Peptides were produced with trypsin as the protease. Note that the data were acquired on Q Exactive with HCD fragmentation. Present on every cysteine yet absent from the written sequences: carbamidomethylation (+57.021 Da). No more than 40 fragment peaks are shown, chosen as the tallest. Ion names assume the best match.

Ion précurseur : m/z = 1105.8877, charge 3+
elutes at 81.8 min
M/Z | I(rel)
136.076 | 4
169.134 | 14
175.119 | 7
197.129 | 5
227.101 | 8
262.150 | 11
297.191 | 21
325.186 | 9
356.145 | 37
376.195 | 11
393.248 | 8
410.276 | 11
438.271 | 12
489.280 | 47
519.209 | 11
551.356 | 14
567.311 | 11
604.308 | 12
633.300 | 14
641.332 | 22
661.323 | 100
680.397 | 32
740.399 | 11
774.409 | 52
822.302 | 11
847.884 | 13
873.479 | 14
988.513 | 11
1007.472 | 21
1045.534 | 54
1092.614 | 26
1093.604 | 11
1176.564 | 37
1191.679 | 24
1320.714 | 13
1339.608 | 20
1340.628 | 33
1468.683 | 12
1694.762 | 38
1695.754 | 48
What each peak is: 136.076 imm Y; 169.134 int(PV-CO); 175.119 y1; 197.129 int(PV); 227.101 int(EP); 262.150 y2; 297.191 a4; 325.186 b4; 356.145 int(PEE); 376.195 y3; 410.276 a5; 438.271 b5; 489.280 y4; 519.209 int(PEEY); 551.356 b6; 604.308 y5; 641.332 int(PLMAVE); 661.323 y6; 680.397 b7; 774.409 y7; 847.884 y15²⁺; 873.479 y8; 988.513 y9; 1045.534 y10; 1092.614 b11; 1176.564 y11; 1191.679 b12; 1320.714 b13; 1339.608 y12; 1468.683 y13; 1694.762 y15; 1695.754 y15 13C
Proposed sequence: AGPVILEPLMAVEVTTPEEYMGDVIGDLNSR
Posterior probability: 99%
Modifications: none
Chemical formula: C145H235N35O49S2
Theoretical neutral mass: 3314.6414 Da
Error: -0.0 ppm
Measured neutral mass: 3314.641 Da
Order taken from the database: A1-V4, P8-A11, V14-T16, P17-E18